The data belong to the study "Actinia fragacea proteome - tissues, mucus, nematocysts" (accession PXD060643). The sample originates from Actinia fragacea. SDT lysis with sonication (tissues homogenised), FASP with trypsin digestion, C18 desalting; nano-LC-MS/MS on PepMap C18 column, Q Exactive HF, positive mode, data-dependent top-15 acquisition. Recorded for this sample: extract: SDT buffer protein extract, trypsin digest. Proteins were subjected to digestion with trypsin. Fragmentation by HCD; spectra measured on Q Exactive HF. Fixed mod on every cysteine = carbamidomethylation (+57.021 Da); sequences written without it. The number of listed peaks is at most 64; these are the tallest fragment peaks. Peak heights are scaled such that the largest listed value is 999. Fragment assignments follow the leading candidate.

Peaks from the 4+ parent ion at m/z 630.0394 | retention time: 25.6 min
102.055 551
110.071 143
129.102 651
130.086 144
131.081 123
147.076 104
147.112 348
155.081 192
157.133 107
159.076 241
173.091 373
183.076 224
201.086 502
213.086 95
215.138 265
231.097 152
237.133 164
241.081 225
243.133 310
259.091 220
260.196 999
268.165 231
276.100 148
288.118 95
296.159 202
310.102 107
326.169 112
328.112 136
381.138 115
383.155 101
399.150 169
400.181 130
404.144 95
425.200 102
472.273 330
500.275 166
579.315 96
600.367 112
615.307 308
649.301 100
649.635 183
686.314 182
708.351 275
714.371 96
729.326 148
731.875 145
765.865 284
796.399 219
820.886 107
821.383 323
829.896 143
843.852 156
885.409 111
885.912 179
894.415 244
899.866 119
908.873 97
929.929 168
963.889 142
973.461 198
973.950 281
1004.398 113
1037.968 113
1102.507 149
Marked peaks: [(147.112, "y1"), (260.196, "y2"), (472.273, "y4"), (600.367, "y5"), (708.351, "y12++"), (765.865, "y13++"), (829.896, "y14++"), (894.415, "y15++"), (929.929, "y16++"), (649.301, "y17+++"), (1037.968, "y18++"), (201.086, "b2"), (129.102, "y1-H2O"), (130.086, "y1-NH3"), (820.886, "y14-H2O++"), (821.383, "y14-NH3++"), (885.409, "y15-H2O++"), (183.076, "b2-H2O"), (296.159, "b3-H2O"), (425.200, "b4-H2O"), (102.055, "a1"), (173.091, "a2"), (131.081, "int SA-CO"), (159.076, "int SA"), (213.086, "int PD"), (215.138, "int IE-CO"), (231.097, "int EE-CO"), (241.081, "int EE-H2O"), (243.133, "int IE"), (259.091, "int EE"), (288.118, "int ESA"), (326.169, "int PDL"), (649.635, "y17+++ iso1"), (885.912, "y15-H2O++ iso1")]
Likeliest peptide: EAIEESAEQN(deam)GQKEDEEKPDLK
Confidence in the match: 98%
Mods: deamidation on N10 | Precursor mass error: -4.6 ppm | Share of listed intensity explained: 65% | Bonds covered: 12 of 21 | Source protein: HIV Tat-specific factor 1-like (LOC116301984, A0A6P8IJX9) | Neutral mass: 2516.128 Da